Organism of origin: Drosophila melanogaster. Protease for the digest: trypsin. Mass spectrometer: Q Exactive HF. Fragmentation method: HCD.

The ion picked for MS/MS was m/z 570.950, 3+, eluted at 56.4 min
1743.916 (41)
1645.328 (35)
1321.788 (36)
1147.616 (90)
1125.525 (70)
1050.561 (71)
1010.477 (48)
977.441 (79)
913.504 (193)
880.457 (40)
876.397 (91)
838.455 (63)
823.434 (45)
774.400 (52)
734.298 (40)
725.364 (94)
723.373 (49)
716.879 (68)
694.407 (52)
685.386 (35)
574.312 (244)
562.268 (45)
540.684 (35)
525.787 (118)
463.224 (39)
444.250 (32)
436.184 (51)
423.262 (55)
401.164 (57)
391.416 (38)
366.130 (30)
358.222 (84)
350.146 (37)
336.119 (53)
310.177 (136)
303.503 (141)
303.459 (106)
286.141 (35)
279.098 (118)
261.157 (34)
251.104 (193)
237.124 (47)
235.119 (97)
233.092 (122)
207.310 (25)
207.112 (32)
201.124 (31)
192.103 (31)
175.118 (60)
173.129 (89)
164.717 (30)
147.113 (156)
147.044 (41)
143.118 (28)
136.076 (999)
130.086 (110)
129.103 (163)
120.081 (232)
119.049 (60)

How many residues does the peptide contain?
14 amino acid residues.

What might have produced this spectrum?
- YDGLDPHDLYVLYK - 99%

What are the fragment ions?
136.076 = immonium Y | 574.312 = y9²⁺ | 913.504 = y7 | 251.104 = a2 | 129.103 = y1-H2O | 147.113 = y1 | 310.177 = y2 | 525.787 = y8²⁺ | 279.098 = b2 | 130.086 = y1-NH3 | 235.119 = internal PH | 725.364 = internal PHDLYV | 1147.616 = y9 | 1050.561 = y8 | 716.879 = y12²⁺ | 401.164 = internal DGLD | 423.262 = y3 | 336.119 = b3 | 774.400 = y13²⁺ | 350.146 = internal DPH | 286.141 = internal DGL

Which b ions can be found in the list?
b2 and b3.

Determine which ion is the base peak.
Assignment for m/z 136.076: immonium Y, i.e. the immonium ion of tyrosine.

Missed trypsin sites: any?
Zero.